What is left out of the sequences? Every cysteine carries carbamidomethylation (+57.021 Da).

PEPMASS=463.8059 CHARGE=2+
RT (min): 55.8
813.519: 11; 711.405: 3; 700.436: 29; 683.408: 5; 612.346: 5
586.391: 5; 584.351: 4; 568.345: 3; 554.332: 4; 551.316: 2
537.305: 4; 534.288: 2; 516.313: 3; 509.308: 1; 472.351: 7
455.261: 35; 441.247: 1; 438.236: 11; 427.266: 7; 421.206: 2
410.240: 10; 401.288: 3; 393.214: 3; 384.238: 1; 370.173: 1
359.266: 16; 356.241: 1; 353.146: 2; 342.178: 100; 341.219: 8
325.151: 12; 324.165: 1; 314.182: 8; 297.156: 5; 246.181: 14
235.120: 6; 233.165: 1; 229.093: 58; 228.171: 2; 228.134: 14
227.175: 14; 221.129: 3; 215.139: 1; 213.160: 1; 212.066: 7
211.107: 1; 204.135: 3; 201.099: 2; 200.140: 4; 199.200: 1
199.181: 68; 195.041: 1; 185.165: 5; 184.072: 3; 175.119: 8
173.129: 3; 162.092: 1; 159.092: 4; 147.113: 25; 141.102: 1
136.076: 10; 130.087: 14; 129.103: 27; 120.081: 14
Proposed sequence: IINNLLVK (99%)
Molecular formula: C43H79N11O11
Monoisotopic mass: 925.5961 Da
Precursor error: +1.3 ppm
From protein: DNA topoisomerase 1 (topA, Q73NE5)
Residues: 523-530
Measured neutral mass: 925.597 Da
Residues the ladder does not order: none
Ions assigned: 129.10 y1-H2O, 130.09 y1-NH3, 147.11 y1, 185.17 int(LV-CO), 199.18 a2, 200.14 int(IN-CO), 201.10 int(NN-CO), 213.16 int(LV), 227.18 b2, 228.13 int(IN), 228.17 y2-H2O, 229.09 int(NN), 246.18 y2, 341.22 b3, 342.18 int(INN), 359.27 y3, 427.27 a4, 438.24 b4-NH3, 455.26 b4, 472.35 y4, 551.32 b5-NH3, 568.35 b5, 586.39 y5, 683.41 y6-NH3, 700.44 y6, 813.52 y7

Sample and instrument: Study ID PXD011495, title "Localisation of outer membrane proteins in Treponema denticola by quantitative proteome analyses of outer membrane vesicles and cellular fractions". Sample origin: Treponema denticola ATCC 35405. Experimental condition: strain: ATCC 35405. The proteins had been digested by trypsin. Peptides were fragmented with HCD and the spectra were recorded on Q Exactive.